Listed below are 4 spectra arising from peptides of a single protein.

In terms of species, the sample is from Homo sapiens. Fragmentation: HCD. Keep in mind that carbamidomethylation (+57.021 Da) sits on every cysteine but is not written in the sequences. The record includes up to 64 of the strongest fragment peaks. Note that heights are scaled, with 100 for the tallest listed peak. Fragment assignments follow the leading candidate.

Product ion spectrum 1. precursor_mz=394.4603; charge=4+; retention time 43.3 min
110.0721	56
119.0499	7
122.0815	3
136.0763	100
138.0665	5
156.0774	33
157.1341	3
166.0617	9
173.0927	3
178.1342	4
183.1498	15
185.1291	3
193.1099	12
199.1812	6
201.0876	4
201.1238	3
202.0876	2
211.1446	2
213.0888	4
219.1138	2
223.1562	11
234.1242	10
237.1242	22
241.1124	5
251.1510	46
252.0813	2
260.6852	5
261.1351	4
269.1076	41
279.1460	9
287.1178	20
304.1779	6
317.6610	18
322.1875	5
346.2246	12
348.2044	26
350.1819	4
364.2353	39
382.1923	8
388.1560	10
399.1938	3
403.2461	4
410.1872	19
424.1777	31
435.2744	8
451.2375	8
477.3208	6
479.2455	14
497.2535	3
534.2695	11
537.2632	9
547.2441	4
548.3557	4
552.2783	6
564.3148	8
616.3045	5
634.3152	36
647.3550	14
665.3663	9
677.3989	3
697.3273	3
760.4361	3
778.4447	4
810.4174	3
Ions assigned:
- 156.0774: y1
- 287.1178: y2
- 424.1777: y3
- 537.2632: y4
- 634.3152: y5
- 317.6610: y5²⁺
- 399.1938: y6²⁺
- 364.2353: b3
- 477.3208: b4
- 548.3557: b5
- 677.3989: b6
- 778.4447: b7
- 138.0665: y1-H2O
- 269.1076: y2-H2O
- 346.2246: b3-H2O
- 760.4361: b7-H2O
- 199.1812: a2
- 157.1341: LA-CO internal
- 173.0927: AE-CO internal
- 183.1498: PI-CO internal
- 185.1291: LA internal
- 201.0876: AE internal
- 211.1446: PI internal
- 223.1562: IH-CO internal
- 251.1510: IH internal
- 322.1875: HLA internal
- 348.2044: PIH internal
- 382.1923: IHM internal
- 435.2744: IHLA internal
- 479.2455: PIHM internal
- 110.0721: immonium H
- 136.0763: immonium Y
Candidate: LIHLAETYPIHMH 0.95

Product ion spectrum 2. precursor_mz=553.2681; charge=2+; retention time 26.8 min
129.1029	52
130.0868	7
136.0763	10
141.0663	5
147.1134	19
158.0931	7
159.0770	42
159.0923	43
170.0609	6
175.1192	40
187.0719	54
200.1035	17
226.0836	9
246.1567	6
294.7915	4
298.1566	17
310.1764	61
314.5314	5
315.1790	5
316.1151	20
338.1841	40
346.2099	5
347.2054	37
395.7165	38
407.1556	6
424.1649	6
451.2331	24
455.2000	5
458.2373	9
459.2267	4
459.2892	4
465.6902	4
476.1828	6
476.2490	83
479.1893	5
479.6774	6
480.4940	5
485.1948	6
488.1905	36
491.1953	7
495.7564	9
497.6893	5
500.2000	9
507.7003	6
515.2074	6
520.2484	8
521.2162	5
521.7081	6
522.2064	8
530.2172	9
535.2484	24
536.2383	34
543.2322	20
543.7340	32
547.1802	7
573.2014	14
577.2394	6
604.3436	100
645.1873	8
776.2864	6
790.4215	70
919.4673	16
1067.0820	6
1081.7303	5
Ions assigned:
- 175.1192: y1
- 246.1567: y2
- 347.2054: y3
- 476.2490: y4
- 604.3436: y5
- 790.4215: y6
- 395.7165: y6²⁺
- 919.4673: y7
- 495.7564: y8²⁺
- 187.0719: b2
- 316.1151: b3
- 158.0931: y1-NH3
- 458.2373: y4-H2O
- 451.2331: y7-H2O²⁺
- 159.0770: a2
- 159.0923: immonium W
Candidate: DAEWKETAR 0.99

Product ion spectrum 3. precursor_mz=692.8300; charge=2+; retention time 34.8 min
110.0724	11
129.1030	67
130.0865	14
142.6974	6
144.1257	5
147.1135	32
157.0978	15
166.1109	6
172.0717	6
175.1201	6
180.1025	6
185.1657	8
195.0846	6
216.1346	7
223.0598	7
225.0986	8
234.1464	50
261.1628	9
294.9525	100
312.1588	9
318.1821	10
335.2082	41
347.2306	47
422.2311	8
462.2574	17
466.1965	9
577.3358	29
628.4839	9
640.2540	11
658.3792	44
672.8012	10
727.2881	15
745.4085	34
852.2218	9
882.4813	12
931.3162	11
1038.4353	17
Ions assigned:
- 147.1135: y1
- 234.1464: y2
- 347.2306: y3
- 462.2574: y4
- 658.3792: y6
- 745.4085: y7
- 640.2540: b5
- 727.2881: b6
- 1038.4353: b9
- 129.1030: y1-H2O
- 130.0865: y1-NH3
- 216.1346: y2-H2O
- 225.0986: HS internal
- 312.1588: PVD internal
- 110.0724: immonium H
Candidate: VNCEHSPVDLSK 0.99

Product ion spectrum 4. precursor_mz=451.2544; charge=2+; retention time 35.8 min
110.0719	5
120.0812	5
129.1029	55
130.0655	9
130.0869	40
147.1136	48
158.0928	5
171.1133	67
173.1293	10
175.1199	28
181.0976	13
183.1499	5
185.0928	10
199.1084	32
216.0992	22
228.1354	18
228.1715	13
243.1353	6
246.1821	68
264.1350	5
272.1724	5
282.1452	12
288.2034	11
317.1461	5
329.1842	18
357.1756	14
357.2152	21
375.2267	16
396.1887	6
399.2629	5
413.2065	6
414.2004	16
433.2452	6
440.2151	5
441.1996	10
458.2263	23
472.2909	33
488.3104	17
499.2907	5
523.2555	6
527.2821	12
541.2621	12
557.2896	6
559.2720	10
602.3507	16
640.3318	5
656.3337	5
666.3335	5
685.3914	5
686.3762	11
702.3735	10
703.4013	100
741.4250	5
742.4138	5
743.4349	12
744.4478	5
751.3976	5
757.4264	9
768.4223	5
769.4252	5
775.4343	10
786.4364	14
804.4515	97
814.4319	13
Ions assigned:
- 147.1136: y1
- 246.1821: y2
- 375.2267: y3
- 488.3104: y4
- 602.3507: y5
- 703.4013: y6
- 804.4515: y7
- 199.1084: b2
- 414.2004: b4
- 527.2821: b5
- 656.3337: b6
- 129.1029: y1-H2O
- 130.0869: y1-NH3
- 228.1715: y2-H2O
- 357.2152: y3-H2O
- 685.3914: y6-H2O
- 686.3762: y6-NH3
- 786.4364: y7-H2O
- 181.0976: b2-H2O
- 282.1452: b3-H2O
- 396.1887: b4-H2O
- 171.1133: a2
- 499.2907: a5
- 216.0992: TN internal
- 228.1354: NL internal
- 243.1353: LE internal
- 317.1461: TTN internal
- 329.1842: TNL internal
- 357.1756: NLE internal
- 458.2263: TNLE internal
Candidate: PTTNLEVK 0.99

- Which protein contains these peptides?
  Electroneutral sodium bicarbonate exchanger 1 (SLC4A8, Q2Y0W8).

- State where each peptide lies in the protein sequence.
  DAEWKETAR (130-138), PTTNLEVK (264-271), VNCEHSPVDLSK (274-285), LIHLAETYPIHMH (613-625).

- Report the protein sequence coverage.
  4%, that is 42 of 1093 residues.